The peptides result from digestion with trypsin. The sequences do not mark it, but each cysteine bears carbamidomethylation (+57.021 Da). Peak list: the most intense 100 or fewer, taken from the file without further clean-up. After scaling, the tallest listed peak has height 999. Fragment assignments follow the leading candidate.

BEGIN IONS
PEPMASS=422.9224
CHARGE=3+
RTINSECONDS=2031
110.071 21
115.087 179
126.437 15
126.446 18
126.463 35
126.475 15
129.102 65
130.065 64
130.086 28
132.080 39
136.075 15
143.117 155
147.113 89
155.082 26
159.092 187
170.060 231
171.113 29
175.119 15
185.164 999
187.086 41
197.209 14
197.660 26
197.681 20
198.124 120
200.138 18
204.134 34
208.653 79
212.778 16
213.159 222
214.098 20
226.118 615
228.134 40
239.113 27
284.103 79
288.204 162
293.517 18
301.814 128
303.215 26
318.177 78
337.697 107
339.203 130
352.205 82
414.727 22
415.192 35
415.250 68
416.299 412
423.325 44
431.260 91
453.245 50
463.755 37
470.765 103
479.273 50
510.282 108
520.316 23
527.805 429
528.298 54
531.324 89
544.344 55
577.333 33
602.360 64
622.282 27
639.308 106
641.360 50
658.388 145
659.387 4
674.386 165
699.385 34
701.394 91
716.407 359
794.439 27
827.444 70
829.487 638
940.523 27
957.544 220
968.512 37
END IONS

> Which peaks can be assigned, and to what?
147.11	y1
303.22	y2
416.30	y3
208.65	y3++
531.32	y4
602.36	y5
716.41	y6
829.49	y7
415.25	y7++
957.54	y8
479.27	y8++
527.81	y9++
352.21	y9+++
213.16	b2
129.10	y1-H2O
130.09	y1-NH3
200.14	y3-NH3++
699.39	y6-NH3
940.52	y8-NH3
470.77	y8-NH3++
185.16	a2
198.12	int PQ-CO
226.12	int PQ
228.13	int LN
339.20	int IPQ
453.25	int PQLN
639.31	int PQLNAD

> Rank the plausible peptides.
1. VIPQLNADLRK: 99%